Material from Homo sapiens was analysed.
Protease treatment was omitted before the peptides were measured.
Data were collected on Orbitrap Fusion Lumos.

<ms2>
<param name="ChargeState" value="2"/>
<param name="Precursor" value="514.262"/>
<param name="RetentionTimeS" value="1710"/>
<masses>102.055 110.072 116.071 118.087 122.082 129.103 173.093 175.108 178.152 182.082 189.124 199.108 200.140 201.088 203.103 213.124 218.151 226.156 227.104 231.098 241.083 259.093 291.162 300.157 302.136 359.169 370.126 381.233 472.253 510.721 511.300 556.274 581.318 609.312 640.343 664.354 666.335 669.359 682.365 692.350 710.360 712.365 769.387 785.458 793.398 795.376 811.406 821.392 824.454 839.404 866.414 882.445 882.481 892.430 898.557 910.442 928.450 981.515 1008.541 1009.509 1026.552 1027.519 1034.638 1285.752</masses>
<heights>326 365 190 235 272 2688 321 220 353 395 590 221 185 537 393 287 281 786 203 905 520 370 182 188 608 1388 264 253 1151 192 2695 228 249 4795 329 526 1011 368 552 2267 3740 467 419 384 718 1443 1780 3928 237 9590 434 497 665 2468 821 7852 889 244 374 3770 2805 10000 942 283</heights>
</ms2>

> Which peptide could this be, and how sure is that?
1) RSDIHTEAV (prob. 99%)

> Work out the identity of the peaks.
precursor (1027.519); b7 (839.404); b8 (910.442); b5 (609.312); b7-H2O (821.392); b6 (710.360); b8-H2O (892.430); b6-H2O (692.350); a7 (811.406); b3 (359.169); b4 (472.253); int(TE) (231.098); int(TEA) (302.136); y2 (189.124); a6 (682.365); int(EA) (201.088); a8 (882.445); int(TE-CO) (203.103); y6 (669.359); Imm-H (110.072); Imm-E (102.055); int(EA-CO) (173.093); a5 (581.318); y1 (118.087); y5 (556.274); y3-H2O (300.157)

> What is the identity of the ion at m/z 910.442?
That's b8 at m/z 910.442, in other words the first 8 residues (RSDIHTEA), charge 1+.

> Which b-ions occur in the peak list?
b3, b4, b5, b6, b7 and b8.

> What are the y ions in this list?
y1, y2, y5 and y6.